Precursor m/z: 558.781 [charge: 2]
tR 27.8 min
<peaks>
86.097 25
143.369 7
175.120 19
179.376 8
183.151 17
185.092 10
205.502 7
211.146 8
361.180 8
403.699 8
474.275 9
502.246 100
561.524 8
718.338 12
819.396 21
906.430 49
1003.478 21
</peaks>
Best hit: IPSTDEIADR
ID confidence: high, 95%
Other possibilities: IPSSEEIADR (very low, 5%)
Formula: C46H77N13O19; Calculated mass: 1115.5459 Da; Bonds covered: 7 of 9; Observed mass: 1115.547 Da; Order not shown by the fragments: D5-E6, A8-D9
Annotation for the first candidate: L/I immonium (86.097), y1 (175.120), a2 (183.151), PS internal (185.092), b2 (211.146), y3 (361.180), y4 (474.275), y9^2+ (502.246), y6 (718.338), y7 (819.396), y8 (906.430), y9 (1003.478)

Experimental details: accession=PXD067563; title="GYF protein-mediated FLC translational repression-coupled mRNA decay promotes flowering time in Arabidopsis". The origin of the sample is Arabidopsis thaliana. Sample details: material: seedlings; time: 1 week old; genotype: wild type; treatment: GFP-Trap pull-down; extract: GFP-Trap immunoprecipitate, on-bead digest. Digestion: trypsin. Acquired on Orbitrap Eclipse with HCD.